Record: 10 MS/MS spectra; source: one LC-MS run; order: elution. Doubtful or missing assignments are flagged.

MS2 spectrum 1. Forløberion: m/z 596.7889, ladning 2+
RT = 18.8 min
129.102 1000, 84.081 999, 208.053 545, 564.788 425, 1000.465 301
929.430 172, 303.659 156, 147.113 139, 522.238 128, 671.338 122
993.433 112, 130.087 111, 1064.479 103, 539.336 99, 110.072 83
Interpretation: KAETGPSPM[+15.9949]MK
Confidence in the match: 50%
Next best: KAETGPSPMM[+15.9949]K, 40%
The doubt is over which residue is modified.
Annotated peaks (first sequence):
129.102 1000 y1-H2O, 84.081 999 K-NH3 immonium, 208.053 545 none, 564.788 425 parent-CH4SO 2+, 1000.465 301 none
929.430 172 none, 303.659 156 none, 147.113 139 y1, 522.238 128 y4, 671.338 122 b7
993.433 112 y9, 130.087 111 y1-NH3, 1064.479 103 y10, 539.336 99 none, 110.072 83 none

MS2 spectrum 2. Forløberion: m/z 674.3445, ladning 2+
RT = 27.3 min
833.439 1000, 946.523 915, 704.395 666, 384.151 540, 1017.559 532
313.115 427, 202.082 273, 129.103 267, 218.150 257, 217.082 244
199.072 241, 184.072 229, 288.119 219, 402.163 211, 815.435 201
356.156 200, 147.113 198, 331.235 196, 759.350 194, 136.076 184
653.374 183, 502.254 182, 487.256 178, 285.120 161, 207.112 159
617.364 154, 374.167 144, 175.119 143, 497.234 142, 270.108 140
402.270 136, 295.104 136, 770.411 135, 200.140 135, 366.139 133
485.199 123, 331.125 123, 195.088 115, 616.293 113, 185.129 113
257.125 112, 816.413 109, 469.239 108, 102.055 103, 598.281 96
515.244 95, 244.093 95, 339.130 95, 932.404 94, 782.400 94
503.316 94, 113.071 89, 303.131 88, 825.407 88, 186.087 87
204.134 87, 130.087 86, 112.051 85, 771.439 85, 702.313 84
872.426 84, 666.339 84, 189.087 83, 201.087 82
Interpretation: GGSEALESNTALAK
Confidence in the match: 99%
Cleavages seen: 11 of 13; From protein: Gamma-glutamyl phosphate reductase (proA, A0A2S8J3D9); Location: 149-162
Annotated peaks:
833.439 1000 y8, 946.523 915 y9, 704.395 666 y7, 384.151 540 b5-H2O, 1017.559 532 y10
313.115 427 b4-H2O, 202.082 273 b3, 129.103 267 y1-H2O, 218.150 257 y2, 217.082 244 internal SE
199.072 241 internal SE-H2O, 184.072 229 b3-H2O, 288.119 219 internal SEA, 402.163 211 b5, 815.435 201 y8-H2O
356.156 200 none, 147.113 198 y1, 331.235 196 y3, 759.350 194 none, 136.076 184 none
653.374 183 none, 502.254 182 none, 487.256 178 none, 285.120 161 none, 207.112 159 none
617.364 154 y6, 374.167 144 a5, 175.119 143 none, 497.234 142 b6-H2O, 270.108 140 internal SEA-H2O
402.270 136 y4, 295.104 136 none, 770.411 135 none, 200.140 135 y2-H2O, 366.139 133 none
485.199 123 none, 331.125 123 b4, 195.088 115 none, 616.293 113 none, 185.129 113 internal AL
257.125 112 none, 816.413 109 y8-NH3, 469.239 108 none, 102.055 103 E immonium, 598.281 96 none
515.244 95 b6, 244.093 95 none, 339.130 95 none, 932.404 94 none, 782.400 94 none
503.316 94 y5, 113.071 89 none, 303.131 88 a4, 825.407 88 none, 186.087 87 none
204.134 87 none, 130.087 86 y1-NH3, 112.051 85 none, 771.439 85 none, 702.313 84 none
872.426 84 none, 666.339 84 none, 189.087 83 internal SE-CO, 201.087 82 internal EA

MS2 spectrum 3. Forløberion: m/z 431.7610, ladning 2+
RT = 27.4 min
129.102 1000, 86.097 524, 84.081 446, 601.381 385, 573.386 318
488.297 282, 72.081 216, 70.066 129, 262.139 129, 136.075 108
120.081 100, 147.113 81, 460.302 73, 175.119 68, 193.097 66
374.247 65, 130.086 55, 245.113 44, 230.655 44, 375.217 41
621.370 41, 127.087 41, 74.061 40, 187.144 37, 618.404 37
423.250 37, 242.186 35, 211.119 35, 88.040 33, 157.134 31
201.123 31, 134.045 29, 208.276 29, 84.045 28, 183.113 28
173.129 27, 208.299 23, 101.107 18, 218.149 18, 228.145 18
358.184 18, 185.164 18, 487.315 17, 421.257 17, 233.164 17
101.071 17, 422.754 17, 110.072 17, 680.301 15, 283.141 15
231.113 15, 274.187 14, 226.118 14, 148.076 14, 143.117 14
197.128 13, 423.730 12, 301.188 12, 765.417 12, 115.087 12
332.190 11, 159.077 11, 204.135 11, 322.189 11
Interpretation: ARFLIKD
Confidence in the match: 90%
Cleavages seen: 5 of 6
Annotated peaks:
129.102 1000 none, 86.097 524 L/I immonium, 84.081 446 K-NH3 immonium, 601.381 385 b5, 573.386 318 a5
488.297 282 b4, 72.081 216 none, 70.066 129 none, 262.139 129 y2, 136.075 108 none
120.081 100 F immonium, 147.113 81 none, 460.302 73 a4, 175.119 68 none, 193.097 66 none
374.247 65 none, 130.086 55 none, 245.113 44 y2-NH3, 230.655 44 none, 375.217 41 b3
621.370 41 none, 127.087 41 none, 74.061 40 none, 187.144 37 none, 618.404 37 none
423.250 37 parent-NH3 2+, 242.186 35 none, 211.119 35 b2-NH3, 88.040 33 D immonium, 157.134 31 none
201.123 31 none, 134.045 29 y1, 208.276 29 none, 84.045 28 none, 183.113 28 none
173.129 27 none, 208.299 23 none, 101.107 18 K immonium, 218.149 18 none, 228.145 18 b2
358.184 18 b3-NH3, 185.164 18 none, 487.315 17 none, 421.257 17 none, 233.164 17 none
101.071 17 none, 422.754 17 parent-H2O 2+, 110.072 17 none, 680.301 15 none, 283.141 15 none
231.113 15 none, 274.187 14 none, 226.118 14 none, 148.076 14 none, 143.117 14 none
197.128 13 none, 423.730 12 none, 301.188 12 none, 765.417 12 none, 115.087 12 none
332.190 11 none, 159.077 11 none, 204.135 11 none, 322.189 11 none

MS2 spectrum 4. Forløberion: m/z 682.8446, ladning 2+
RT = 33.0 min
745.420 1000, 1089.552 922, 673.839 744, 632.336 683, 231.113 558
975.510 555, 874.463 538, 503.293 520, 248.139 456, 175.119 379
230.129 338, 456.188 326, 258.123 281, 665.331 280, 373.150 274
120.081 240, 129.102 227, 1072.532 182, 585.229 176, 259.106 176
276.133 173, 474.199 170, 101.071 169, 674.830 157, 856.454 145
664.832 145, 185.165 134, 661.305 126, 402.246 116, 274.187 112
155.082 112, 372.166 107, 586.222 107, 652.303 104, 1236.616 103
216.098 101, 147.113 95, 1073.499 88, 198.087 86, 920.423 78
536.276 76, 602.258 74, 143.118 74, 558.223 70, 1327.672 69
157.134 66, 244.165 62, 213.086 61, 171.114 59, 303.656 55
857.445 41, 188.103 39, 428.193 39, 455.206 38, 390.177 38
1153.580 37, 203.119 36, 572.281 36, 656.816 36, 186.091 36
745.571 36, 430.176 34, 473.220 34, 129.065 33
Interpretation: QFNTELETQVR
Confidence in the match: 99%
Cleavages seen: 10 of 10; From protein: Two-component system response regulator (WM16_00490, A0A108CMF1); Location: 170-180
Annotated peaks:
745.420 1000 y6, 1089.552 922 y9, 673.839 744 parent-H2O 2+, 632.336 683 y5, 231.113 558 none
975.510 555 y8, 874.463 538 y7, 503.293 520 y4, 248.139 456 a2, 175.119 379 y1
230.129 338 none, 456.188 326 none, 258.123 281 b2-H2O, 665.331 280 none, 373.150 274 b3-NH3
120.081 240 F immonium, 129.102 227 none, 1072.532 182 y9-NH3, 585.229 176 none, 259.106 176 b2-NH3
276.133 173 b2, 474.199 170 b4-NH3, 101.071 169 a1, 674.830 157 none, 856.454 145 y7-H2O
664.832 145 none, 185.165 134 none, 661.305 126 none, 402.246 116 y3, 274.187 112 y2
155.082 112 none, 372.166 107 b3-H2O, 586.222 107 none, 652.303 104 none, 1236.616 103 y10
216.098 101 internal NT, 147.113 95 none, 1073.499 88 none, 198.087 86 internal NT-H2O, 920.423 78 none
536.276 76 y9-H2O 2+, 602.258 74 b5-H2O, 143.118 74 none, 558.223 70 none, 1327.672 69 none
157.134 66 none, 244.165 62 none, 213.086 61 none, 171.114 59 none, 303.656 55 none
857.445 41 none, 188.103 39 internal NT-CO, 428.193 39 none, 455.206 38 none, 390.177 38 b3
1153.580 37 none, 203.119 36 none, 572.281 36 none, 656.816 36 none, 186.091 36 none
745.571 36 none, 430.176 34 none, 473.220 34 none, 129.065 33 none

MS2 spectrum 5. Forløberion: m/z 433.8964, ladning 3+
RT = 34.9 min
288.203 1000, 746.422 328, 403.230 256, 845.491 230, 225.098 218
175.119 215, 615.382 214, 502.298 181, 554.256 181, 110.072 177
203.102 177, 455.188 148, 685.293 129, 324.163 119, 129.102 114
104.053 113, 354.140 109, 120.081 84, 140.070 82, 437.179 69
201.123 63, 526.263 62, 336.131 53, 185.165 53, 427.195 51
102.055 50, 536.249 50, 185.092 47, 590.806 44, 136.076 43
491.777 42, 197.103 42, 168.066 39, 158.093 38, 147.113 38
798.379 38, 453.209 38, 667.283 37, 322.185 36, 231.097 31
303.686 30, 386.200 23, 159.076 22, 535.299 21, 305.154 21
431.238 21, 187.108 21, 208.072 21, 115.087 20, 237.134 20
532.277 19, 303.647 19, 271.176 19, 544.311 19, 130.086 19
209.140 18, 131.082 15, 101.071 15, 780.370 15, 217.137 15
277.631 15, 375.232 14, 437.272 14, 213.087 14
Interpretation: TESHVMLVDLR
Confidence in the match: 99%
Cleavages seen: 9 of 10
Annotated peaks:
288.203 1000 y2, 746.422 328 y6, 403.230 256 y3, 845.491 230 y7, 225.098 218 internal SH
175.119 215 y1, 615.382 214 y5, 502.298 181 y4, 554.256 181 b5, 110.072 177 H immonium
203.102 177 a2, 455.188 148 b4, 685.293 129 b6, 324.163 119 internal SHV, 129.102 114 none
104.053 113 M immonium, 354.140 109 internal ESH, 120.081 84 none, 140.070 82 none, 437.179 69 b4-H2O
201.123 63 none, 526.263 62 a5, 336.131 53 internal ESH-H2O, 185.165 53 none, 427.195 51 a4
102.055 50 E immonium, 536.249 50 b5-H2O, 185.092 47 none, 590.806 44 y10-H2O 2+, 136.076 43 none
491.777 42 y8 2+, 197.103 42 internal SH-CO, 168.066 39 none, 158.093 38 y1-NH3, 147.113 38 none
798.379 38 b7, 453.209 38 internal ESHV, 667.283 37 b6-H2O, 322.185 36 none, 231.097 31 b2
303.686 30 none, 386.200 23 y3-NH3, 159.076 22 none, 535.299 21 y9 2+, 305.154 21 none
431.238 21 none, 187.108 21 none, 208.072 21 none, 115.087 20 none, 237.134 20 internal HV
532.277 19 none, 303.647 19 none, 271.176 19 y2-NH3, 544.311 19 none, 130.086 19 none
209.140 18 internal HV-CO, 131.082 15 none, 101.071 15 none, 780.370 15 b7-H2O, 217.137 15 none
277.631 15 b5 2+, 375.232 14 none, 437.272 14 none, 213.087 14 b2-H2O

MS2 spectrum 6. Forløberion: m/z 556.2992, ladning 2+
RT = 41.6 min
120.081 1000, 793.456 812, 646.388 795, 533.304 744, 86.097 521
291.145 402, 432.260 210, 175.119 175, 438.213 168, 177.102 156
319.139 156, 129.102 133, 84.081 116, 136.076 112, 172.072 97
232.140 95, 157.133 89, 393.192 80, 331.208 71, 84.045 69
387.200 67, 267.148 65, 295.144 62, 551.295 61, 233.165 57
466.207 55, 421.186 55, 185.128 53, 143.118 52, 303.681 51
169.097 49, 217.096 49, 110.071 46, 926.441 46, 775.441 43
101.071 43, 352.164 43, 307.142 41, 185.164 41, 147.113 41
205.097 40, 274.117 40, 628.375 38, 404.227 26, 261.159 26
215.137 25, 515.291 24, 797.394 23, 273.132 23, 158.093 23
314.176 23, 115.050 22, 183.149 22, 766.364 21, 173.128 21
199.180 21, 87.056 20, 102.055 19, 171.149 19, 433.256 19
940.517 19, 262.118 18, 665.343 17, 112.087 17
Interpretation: GGGFFLTTVGR
Confidence in the match: 99%
Cleavages seen: 9 of 10
Annotated peaks:
120.081 1000 F immonium, 793.456 812 y7, 646.388 795 y6, 533.304 744 y5, 86.097 521 L/I immonium
291.145 402 a4, 432.260 210 y4, 175.119 175 y1, 438.213 168 a5, 177.102 156 internal GF-CO
319.139 156 b4, 129.102 133 none, 84.081 116 none, 136.076 112 none, 172.072 97 b3
232.140 95 y2, 157.133 89 none, 393.192 80 none, 331.208 71 y3, 84.045 69 none
387.200 67 none, 267.148 65 internal FF-CO, 295.144 62 internal FF, 551.295 61 none, 233.165 57 internal FL-CO
466.207 55 b5, 421.186 55 none, 185.128 53 none, 143.118 52 none, 303.681 51 none
169.097 49 none, 217.096 49 none, 110.071 46 none, 926.441 46 none, 775.441 43 y7-H2O
101.071 43 none, 352.164 43 internal GFF, 307.142 41 none, 185.164 41 none, 147.113 41 none
205.097 40 internal GF, 274.117 40 none, 628.375 38 y6-H2O, 404.227 26 none, 261.159 26 internal FL
215.137 25 internal LT, 515.291 24 y5-H2O, 797.394 23 none, 273.132 23 none, 158.093 23 y1-NH3
314.176 23 none, 115.050 22 b2, 183.149 22 none, 766.364 21 none, 173.128 21 none
199.180 21 none, 87.056 20 a2, 102.055 19 none, 171.149 19 none, 433.256 19 none
940.517 19 y8, 262.118 18 internal GGF, 665.343 17 none, 112.087 17 R-NH3 immonium

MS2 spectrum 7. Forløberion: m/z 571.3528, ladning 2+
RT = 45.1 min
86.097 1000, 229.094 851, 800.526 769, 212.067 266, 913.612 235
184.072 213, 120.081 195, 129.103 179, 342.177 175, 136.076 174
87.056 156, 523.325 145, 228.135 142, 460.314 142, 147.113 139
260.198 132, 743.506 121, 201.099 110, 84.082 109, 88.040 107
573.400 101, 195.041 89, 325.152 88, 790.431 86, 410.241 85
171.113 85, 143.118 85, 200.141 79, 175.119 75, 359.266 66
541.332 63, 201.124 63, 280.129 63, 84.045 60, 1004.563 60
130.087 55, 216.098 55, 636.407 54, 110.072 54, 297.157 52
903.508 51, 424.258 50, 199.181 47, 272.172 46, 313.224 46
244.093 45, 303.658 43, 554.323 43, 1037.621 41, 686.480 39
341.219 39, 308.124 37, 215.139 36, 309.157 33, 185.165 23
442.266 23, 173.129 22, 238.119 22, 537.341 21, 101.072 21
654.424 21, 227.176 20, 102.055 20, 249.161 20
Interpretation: NNIGGLLTVLK
Confidence in the match: 99%
Cleavages seen: 9 of 10
Annotated peaks:
86.097 1000 L/I immonium, 229.094 851 b2, 800.526 769 y8, 212.067 266 b2-NH3, 913.612 235 y9
184.072 213 none, 120.081 195 none, 129.103 179 y1-H2O, 342.177 175 b3, 136.076 174 none
87.056 156 a1, 523.325 145 none, 228.135 142 internal NI, 460.314 142 y4, 147.113 139 y1
260.198 132 y2, 743.506 121 y7, 201.099 110 a2, 84.082 109 K-NH3 immonium, 88.040 107 none
573.400 101 y5, 195.041 89 none, 325.152 88 b3-NH3, 790.431 86 none, 410.241 85 none
171.113 85 internal IG, 143.118 85 internal IG-CO, 200.141 79 internal NI-CO, 175.119 75 none, 359.266 66 y3
541.332 63 none, 201.124 63 internal TV, 280.129 63 none, 84.045 60 none, 1004.563 60 none
130.087 55 y1-NH3, 216.098 55 none, 636.407 54 none, 110.072 54 none, 297.157 52 none
903.508 51 none, 424.258 50 none, 199.181 47 internal LL-CO, 272.172 46 none, 313.224 46 none
244.093 45 none, 303.658 43 none, 554.323 43 none, 1037.621 41 none, 686.480 39 y6
341.219 39 internal IGGL, 308.124 37 none, 215.139 36 internal LT, 309.157 33 none, 185.165 23 none
442.266 23 none, 173.129 22 internal TV-CO, 238.119 22 none, 537.341 21 none, 101.072 21 none
654.424 21 none, 227.176 20 internal LL, 102.055 20 none, 249.161 20 none

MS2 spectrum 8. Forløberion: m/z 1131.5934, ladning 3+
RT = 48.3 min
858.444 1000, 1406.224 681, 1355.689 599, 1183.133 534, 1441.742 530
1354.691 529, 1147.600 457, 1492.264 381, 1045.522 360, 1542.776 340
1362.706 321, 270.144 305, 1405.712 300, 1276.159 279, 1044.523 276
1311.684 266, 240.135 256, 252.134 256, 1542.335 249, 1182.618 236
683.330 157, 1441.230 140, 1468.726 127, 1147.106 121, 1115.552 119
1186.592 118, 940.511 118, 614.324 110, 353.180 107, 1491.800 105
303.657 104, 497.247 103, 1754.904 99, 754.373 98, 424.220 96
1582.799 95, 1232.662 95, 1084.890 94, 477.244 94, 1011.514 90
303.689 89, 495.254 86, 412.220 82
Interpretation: AAPATTASTASVAPASGVKTALNPAAAWPFPTGSRP
Confidence in the match: 90%
Cleavages seen: 12 of 35
Annotated peaks:
858.444 1000 y8, 1406.224 681 none, 1355.689 599 b16, 1183.133 534 none, 1441.742 530 none
1354.691 529 y13, 1147.600 457 none, 1492.264 381 none, 1045.522 360 y9 isotope, 1542.776 340 none
1362.706 321 none, 270.144 305 internal PAT, 1405.712 300 none, 1276.159 279 none, 1044.523 276 y9
1311.684 266 none, 240.135 256 b3, 252.134 256 internal PAT-H2O, 1542.335 249 none, 1182.618 236 y24 2+
683.330 157 none, 1441.230 140 none, 1468.726 127 y14, 1147.106 121 y23 2+, 1115.552 119 y10
1186.592 118 y11, 940.511 118 none, 614.324 110 y6, 353.180 107 none, 1491.800 105 none
303.657 104 none, 497.247 103 internal PAAAW, 1754.904 99 none, 754.373 98 b9-H2O, 424.220 96 none
1582.799 95 none, 1232.662 95 none, 1084.890 94 none, 477.244 94 none, 1011.514 90 b12-H2O
303.689 89 none, 495.254 86 b6-H2O, 412.220 82 b5

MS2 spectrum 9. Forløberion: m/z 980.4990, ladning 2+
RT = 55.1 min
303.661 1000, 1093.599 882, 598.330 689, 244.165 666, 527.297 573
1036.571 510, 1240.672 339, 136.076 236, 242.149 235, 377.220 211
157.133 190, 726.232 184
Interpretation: ALGYADEFGPLLDAPWPK
Confidence in the match: 90%
Cleavages seen: 7 of 17; From protein: Leucine--tRNA ligase (leuS, A0ABN5CYG0); Location: 777-794
Annotated peaks:
303.661 1000 none, 1093.599 882 y10, 598.330 689 y5, 244.165 666 y2, 527.297 573 y4
1036.571 510 y9, 1240.672 339 y11, 136.076 236 Y immonium, 242.149 235 b3, 377.220 211 none
157.133 190 a2, 726.232 184 none

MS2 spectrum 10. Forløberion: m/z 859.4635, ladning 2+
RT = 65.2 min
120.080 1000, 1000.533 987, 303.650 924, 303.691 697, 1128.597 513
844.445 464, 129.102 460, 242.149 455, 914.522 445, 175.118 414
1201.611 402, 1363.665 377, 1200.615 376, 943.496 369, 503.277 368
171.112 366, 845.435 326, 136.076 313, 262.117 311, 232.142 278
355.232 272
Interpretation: AVALYAEGVADAILEGR
Confidence in the match: 99%
Cleavages seen: 8 of 16
Annotated peaks:
120.080 1000 none, 1000.533 987 y10, 303.650 924 none, 303.691 697 none, 1128.597 513 none
844.445 464 y8, 129.102 460 none, 242.149 455 b3, 914.522 445 none, 175.118 414 y1
1201.611 402 y12 isotope, 1363.665 377 y13, 1200.615 376 y12, 943.496 369 none, 503.277 368 none
171.112 366 b2, 845.435 326 none, 136.076 313 Y immonium, 262.117 311 none, 232.142 278 y2
355.232 272 b4

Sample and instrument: Source organism: Burkholderia sp. H5.7(2011). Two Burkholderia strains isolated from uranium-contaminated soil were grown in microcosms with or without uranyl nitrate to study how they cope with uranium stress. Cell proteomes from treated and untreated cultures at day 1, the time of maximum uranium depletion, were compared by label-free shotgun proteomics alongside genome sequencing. Sample conditions: strain: SRS-46; genome: SAMN08567954; material: cells; treatment: uranyl nitrate; dose: 1000 µM uranium; time: 1 day; medium: 4 M medium with 0.04% yeast extract. Proteins were digested with trypsin. The instrument in this experiment was Q Exactive.